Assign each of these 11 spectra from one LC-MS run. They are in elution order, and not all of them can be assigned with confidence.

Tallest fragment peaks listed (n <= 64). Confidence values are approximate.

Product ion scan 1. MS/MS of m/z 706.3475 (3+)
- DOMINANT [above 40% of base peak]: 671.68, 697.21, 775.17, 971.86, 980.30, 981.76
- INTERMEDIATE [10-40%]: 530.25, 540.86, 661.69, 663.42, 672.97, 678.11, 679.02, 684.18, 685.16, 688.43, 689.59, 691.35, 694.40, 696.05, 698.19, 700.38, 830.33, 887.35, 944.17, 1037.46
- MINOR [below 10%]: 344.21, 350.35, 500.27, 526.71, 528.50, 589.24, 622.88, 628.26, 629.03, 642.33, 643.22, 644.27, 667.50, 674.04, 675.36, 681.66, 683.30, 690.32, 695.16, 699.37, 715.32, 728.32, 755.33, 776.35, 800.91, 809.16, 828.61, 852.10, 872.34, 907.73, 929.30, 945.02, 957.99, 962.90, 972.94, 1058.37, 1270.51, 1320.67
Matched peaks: y_5 at 589.24 | y_6 at 688.43 | y_7 at 775.17 | y_11²⁺ at 644.27 | y_16²⁺ at 887.35 | b_1 at 344.21 | b_3 at 500.27 | b_4 at 628.26 | b_6 at 830.33 | b_8 at 1058.37 | b_10²⁺ at 671.68 | b_11²⁺ at 715.32 | b_14²⁺ at 872.34 | b_16²⁺ at 971.86 | y_9²⁺ or b_8²⁺ at 530.25 | prec-H2O³⁺ at 700.38 | y_6 iso1 at 689.59 | y_7 iso1 at 776.35
Interpretation: (tmt)-NGVQAMVEFDSVQSAQR + a sodium ion in place of a proton (+21.982 Da) (site open) - 90%

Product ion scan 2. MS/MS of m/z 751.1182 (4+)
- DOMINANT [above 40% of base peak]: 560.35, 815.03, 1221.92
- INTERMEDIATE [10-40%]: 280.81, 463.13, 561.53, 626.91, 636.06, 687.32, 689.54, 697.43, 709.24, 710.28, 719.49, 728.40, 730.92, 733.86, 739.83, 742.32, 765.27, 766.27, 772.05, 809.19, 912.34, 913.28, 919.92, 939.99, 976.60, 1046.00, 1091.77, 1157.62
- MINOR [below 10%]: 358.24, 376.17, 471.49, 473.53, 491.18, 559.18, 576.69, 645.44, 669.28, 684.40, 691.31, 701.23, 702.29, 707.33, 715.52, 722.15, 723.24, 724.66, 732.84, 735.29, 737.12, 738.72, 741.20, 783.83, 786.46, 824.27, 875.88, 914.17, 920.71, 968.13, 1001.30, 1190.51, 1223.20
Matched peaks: y_1 at 376.17 | y_2 at 463.13 | y_3 at 560.35 | y_3²⁺ at 280.81 | y_4 at 689.54 | y_11²⁺ at 875.88 | y_12²⁺ at 939.99 | y_14²⁺ at 1046.00 | y_14³⁺ at 697.43 | b_4 at 765.27 | b_5 at 912.34 | b_10²⁺ at 741.20 | b_11²⁺ at 919.92 | b_12²⁺ at 976.60 | b_14²⁺ at 1091.77 | b_16²⁺ at 1221.92 | y_1-H2O at 358.24 | b_8²⁺ or y_12³⁺ at 626.91 | y_3 iso1 at 561.53 | b_5 iso1 at 913.28
Interpretation: (tmt)-C(cam)VFEM(ox)PNENDK(tmt)LN(deam)DMEPSK(tmt) - 80%; or (tmt)-C(cam)VFEM(ox)PNEN(deam)DK(tmt)LNDMEPSK(tmt) - 10%
The peaks do not settle the modification site.

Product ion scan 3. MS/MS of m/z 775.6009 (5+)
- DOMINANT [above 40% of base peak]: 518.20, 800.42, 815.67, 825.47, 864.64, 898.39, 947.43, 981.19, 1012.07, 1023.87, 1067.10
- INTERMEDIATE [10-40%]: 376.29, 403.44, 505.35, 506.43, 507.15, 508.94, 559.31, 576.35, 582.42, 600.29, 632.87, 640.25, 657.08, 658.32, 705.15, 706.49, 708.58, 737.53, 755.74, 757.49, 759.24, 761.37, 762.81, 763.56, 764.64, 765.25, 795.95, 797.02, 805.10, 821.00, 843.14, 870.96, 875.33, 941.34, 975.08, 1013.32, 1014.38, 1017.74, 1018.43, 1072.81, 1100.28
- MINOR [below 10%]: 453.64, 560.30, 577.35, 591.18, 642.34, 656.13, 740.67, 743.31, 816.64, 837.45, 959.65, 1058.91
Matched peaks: y_1 at 376.29 | y_2 at 505.35 | y_3 at 576.35 | y_14³⁺ at 708.58 | y_15³⁺ at 737.53 | y_17³⁺ at 815.67 | y_18³⁺ at 864.64 | y_19³⁺ at 898.39 | y_20³⁺ at 947.43 | y_21³⁺ at 981.19 | y_22³⁺ at 1023.87 | b_4 at 559.31 | b_5 at 658.32 | b_24³⁺ at 1067.10 | b_5-H2O or y_9²⁺ at 640.25 | y_16³⁺ or y_11²⁺ at 761.37 | y_3 iso1 at 577.35
Interpretation: (tmt)-AGSNVM(ox)QTFTFYASEDK(tmt)LENRGNYVAEK(tmt) picked at isotope +1 - 95%

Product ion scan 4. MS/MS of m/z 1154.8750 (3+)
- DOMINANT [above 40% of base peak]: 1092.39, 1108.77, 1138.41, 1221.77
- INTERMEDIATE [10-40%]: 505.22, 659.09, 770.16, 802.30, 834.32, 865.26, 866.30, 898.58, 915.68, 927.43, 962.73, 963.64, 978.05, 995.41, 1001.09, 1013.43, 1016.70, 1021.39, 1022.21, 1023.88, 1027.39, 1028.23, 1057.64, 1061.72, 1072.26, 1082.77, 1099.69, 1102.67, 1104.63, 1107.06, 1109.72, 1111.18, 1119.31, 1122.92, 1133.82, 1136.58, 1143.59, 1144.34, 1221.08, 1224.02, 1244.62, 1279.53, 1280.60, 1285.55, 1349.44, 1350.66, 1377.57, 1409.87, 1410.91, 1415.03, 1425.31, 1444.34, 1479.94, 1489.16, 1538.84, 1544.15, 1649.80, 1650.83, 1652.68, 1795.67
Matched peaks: y_2 at 505.22 | y_6 at 1021.39 | y_8 at 1279.53 | y_12 at 1795.67 | b_5 at 802.30 | b_8 at 1143.59 | b_9 at 1280.60 | b_12²⁺ at 834.32 | b_16²⁺ at 1092.39 | b_18²⁺ at 1221.08 | b_19²⁺ at 1285.55 | b_21²⁺ at 1415.03 | b_23²⁺ at 1544.15 | b_12-NH3 at 1649.80 | b_13²⁺ or y_12²⁺ at 898.58 | y_13²⁺ or b_14²⁺ at 962.73 | y_14²⁺ or b_15²⁺ at 1027.39 | b_12-NH3 iso1 at 1650.83
Interpretation: (tmt)-MVTLQLLN(deam)HQEEEEEEEEEEEEEK(tmt) picked at isotope +1 - 90%

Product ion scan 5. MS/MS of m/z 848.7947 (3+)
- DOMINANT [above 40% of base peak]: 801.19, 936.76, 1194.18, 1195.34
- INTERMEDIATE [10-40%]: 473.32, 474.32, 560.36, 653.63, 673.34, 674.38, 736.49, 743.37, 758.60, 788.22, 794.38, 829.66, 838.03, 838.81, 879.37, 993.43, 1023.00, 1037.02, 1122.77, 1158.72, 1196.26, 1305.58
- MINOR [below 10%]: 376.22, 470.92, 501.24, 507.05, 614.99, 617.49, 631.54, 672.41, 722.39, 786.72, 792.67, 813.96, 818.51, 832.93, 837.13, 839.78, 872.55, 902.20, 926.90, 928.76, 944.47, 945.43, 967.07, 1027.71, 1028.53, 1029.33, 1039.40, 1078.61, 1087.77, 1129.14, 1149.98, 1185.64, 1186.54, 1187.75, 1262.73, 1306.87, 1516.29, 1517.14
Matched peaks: y_1 at 376.22 | y_2 at 473.32 | y_3 at 560.36 | y_4 at 673.34 | y_5 at 788.22 | y_7 at 944.47 | y_10 at 1305.58 | y_10²⁺ at 653.63 | y_12²⁺ at 758.60 | y_13²⁺ at 794.38 | y_18²⁺ at 1023.00 | y_20²⁺ at 1122.77 | b_3 at 501.24 | b_5 at 672.41 | b_6 at 743.37 | b_14²⁺ at 801.19 | b_15²⁺ at 829.66 | b_16²⁺ at 879.37 | b_18²⁺ at 993.43 | b_19²⁺ at 1037.02 | b_19-H2O²⁺ at 1027.71 | b_17²⁺ or y_16²⁺ at 936.76 | y_2 iso1 at 474.32
Interpretation: (tmt)-AAENGAQSAPLPLEGVDISPK(tmt) plus a sodium ion in place of a proton (+21.982 Da), site not determined - 90%

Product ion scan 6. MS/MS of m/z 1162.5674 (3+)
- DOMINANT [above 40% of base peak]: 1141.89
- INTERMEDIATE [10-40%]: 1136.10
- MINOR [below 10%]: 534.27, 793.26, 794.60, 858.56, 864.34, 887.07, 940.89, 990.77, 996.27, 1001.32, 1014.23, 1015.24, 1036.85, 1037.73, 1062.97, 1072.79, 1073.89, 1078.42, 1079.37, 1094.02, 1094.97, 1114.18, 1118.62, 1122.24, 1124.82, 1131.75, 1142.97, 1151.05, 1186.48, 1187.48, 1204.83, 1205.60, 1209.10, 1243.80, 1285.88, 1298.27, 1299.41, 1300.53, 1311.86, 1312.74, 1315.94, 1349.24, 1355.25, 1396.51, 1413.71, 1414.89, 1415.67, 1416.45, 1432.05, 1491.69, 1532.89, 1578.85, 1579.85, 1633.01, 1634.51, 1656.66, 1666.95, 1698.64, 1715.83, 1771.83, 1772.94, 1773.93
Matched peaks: y_3 at 534.27 | y_5 at 793.26 | y_6 at 864.34 | y_7 at 1001.32 | y_9 at 1186.48 | b_7 at 1078.42 | b_10 at 1413.71 | b_17²⁺ at 1094.02 | b_18-H2O²⁺ or b_18-NH3²⁺ at 1141.89 | b_10 iso1 at 1414.89
Interpretation: (tmt)-EM(ox)SWIADTYASTIGHYDINAHAC(cam)VTGK(tmt) - 90%

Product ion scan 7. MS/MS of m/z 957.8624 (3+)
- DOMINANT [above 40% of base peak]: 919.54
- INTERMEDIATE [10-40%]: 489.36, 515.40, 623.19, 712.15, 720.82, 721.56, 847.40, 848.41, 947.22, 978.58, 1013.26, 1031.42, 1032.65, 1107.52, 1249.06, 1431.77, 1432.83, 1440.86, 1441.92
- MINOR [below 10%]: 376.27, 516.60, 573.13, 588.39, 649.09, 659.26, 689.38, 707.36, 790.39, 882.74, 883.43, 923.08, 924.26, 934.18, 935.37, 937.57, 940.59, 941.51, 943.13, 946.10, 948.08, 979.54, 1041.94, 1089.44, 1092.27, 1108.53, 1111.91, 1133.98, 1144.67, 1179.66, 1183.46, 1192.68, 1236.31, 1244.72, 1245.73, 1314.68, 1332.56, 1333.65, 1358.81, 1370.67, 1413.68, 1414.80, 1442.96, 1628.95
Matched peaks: y_1 at 376.27 | y_2 at 489.36 | y_3 at 588.39 | y_4 at 689.38 | y_5 at 790.39 | y_6 at 847.40 | y_7 at 978.58 | y_9 at 1244.72 | y_9²⁺ at 623.19 | y_11 at 1440.86 | y_11²⁺ at 720.82 | b_3 at 515.40 | b_5 at 659.26 | b_9 at 1031.42 | b_10 at 1144.67 | b_12 at 1332.56 | b_13 at 1431.77 | b_18²⁺ at 1013.26 | b_20²⁺ at 1092.27 | b_23²⁺ at 1249.06 | b_12-H2O at 1314.68 | b_13-H2O at 1413.68 | b_13-H2O²⁺ at 707.36 | y_8 or y_19²⁺ at 1107.52 | y_6 iso1 at 848.41 | y_7 iso1 at 979.54 | y_9 iso1 at 1245.73
Interpretation: (tmt)-TAIGSFN(-nh3)GALSTVPVHEMGTTVIK(tmt) - 65%

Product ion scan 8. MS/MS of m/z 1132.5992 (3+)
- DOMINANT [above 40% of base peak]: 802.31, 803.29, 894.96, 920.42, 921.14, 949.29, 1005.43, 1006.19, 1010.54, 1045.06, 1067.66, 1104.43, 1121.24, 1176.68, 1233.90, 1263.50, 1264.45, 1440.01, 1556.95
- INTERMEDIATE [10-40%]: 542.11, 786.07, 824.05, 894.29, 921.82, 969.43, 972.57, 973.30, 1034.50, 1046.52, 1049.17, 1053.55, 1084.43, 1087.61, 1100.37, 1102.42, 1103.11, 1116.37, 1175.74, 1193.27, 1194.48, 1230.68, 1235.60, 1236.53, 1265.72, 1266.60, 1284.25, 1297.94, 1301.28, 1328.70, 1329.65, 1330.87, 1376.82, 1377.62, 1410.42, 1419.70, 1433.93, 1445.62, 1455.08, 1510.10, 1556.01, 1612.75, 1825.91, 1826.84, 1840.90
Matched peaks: y_8 at 802.31 | y_10 at 1046.52 | y_11 at 1193.27 | y_12 at 1264.45 | y_13 at 1377.62 | y_18 at 1840.90 | y_18²⁺ at 921.14 | y_20²⁺ at 1006.19 | y_21²⁺ at 1034.50 | y_22²⁺ at 1084.43 | b_3 at 542.11 | b_8 at 969.43 | b_11 at 1328.70 | b_14 at 1556.01 | b_15 at 1612.75 | b_19²⁺ at 1010.54 | b_21²⁺ at 1102.42 | b_22²⁺ at 1175.74 | b_24²⁺ at 1297.94 | y_8 iso1 at 803.29
Interpretation: (tmt)-IQAAGGIELFVGGIGPDGHIAFN(deam)EPGSSLVSR - 60%

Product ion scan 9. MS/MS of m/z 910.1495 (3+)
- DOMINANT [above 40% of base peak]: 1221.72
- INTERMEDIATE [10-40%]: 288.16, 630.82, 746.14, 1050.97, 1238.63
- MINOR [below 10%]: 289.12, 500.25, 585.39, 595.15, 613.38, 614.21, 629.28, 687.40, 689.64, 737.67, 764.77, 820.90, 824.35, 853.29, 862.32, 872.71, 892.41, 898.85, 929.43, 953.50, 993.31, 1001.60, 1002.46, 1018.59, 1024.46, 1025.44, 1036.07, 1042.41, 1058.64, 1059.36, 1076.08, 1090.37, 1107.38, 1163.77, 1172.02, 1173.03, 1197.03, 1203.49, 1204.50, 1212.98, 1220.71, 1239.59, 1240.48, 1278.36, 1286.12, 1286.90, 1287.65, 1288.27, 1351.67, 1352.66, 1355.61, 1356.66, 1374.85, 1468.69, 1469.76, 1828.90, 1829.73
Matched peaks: none made
Interpretation: unassigned

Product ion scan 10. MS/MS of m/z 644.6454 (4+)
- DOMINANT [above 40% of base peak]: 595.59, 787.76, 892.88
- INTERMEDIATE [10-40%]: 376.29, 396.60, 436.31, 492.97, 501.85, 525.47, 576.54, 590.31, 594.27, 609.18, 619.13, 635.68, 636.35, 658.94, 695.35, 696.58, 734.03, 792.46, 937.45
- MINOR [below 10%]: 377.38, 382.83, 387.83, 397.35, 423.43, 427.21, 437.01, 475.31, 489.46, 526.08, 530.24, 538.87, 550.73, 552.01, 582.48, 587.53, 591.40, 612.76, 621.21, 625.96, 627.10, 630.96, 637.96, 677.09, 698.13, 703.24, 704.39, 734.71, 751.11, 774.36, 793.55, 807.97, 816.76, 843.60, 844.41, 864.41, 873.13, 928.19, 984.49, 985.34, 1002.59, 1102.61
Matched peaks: y_1 at 376.29 | y_2 at 475.31 | y_9²⁺ at 625.96 | y_12²⁺ at 787.76 | y_13²⁺ at 844.41 | y_14²⁺ at 892.88 | b_4 at 594.27 | b_6 at 792.46 | b_8 at 1002.59 | b_8²⁺ at 501.85 | y_1 iso1 at 377.38 | b_6 iso1 at 793.55
Interpretation: (tmt)-LPPGPTPLPIIGNILQIDVK(tmt) and a sodium ion in place of a proton (+21.982 Da), position not fixed by the fragments - 40%

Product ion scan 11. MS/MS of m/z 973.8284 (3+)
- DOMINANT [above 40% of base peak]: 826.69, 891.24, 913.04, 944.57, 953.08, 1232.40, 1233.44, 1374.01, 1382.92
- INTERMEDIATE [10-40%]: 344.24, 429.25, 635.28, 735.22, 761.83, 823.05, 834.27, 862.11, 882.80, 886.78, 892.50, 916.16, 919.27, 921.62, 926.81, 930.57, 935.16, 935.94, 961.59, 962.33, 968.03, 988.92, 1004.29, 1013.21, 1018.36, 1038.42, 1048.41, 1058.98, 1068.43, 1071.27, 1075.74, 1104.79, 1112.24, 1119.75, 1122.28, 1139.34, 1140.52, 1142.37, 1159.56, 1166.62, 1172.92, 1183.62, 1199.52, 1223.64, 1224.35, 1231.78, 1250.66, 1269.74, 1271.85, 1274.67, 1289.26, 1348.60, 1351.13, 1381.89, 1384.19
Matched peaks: y_6 at 735.22 | y_7 at 834.27 | y_8 at 921.62 | y_9 at 1068.43 | y_11²⁺ at 635.28 | y_17²⁺ at 988.92 | y_18²⁺ at 1038.42 | y_19²⁺ at 1119.75 | y_20²⁺ at 1183.62 | y_21²⁺ at 1232.40 | b_1 at 344.24 | b_6 at 944.57 | b_9 at 1274.67 | b_12²⁺ at 826.69 | b_13²⁺ at 891.24 | b_14²⁺ at 926.81 | b_18²⁺ at 1166.62 | a_2 at 429.25 | prec-H2O³⁺ at 968.03
Interpretation: (tmt)-NLPQYVSNELLEEAFSVFGQVER with a sodium ion in place of a proton (+21.982 Da); the site is not settled - 90%

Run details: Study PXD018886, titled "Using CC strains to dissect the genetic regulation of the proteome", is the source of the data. The sample material stems from Mus musculus. Sample details: material: liver; strain: Collaborative Cross inbred strains (mixed); mixed: 10 Collaborative Cross mice of both sexes plus pooled reference channel. The proteins were cleaved with trypsin. The instrument in this experiment was Orbitrap Fusion Lumos; ions were fragmented by CID. The fragment scans are low resolution (about ±0.5 m/z).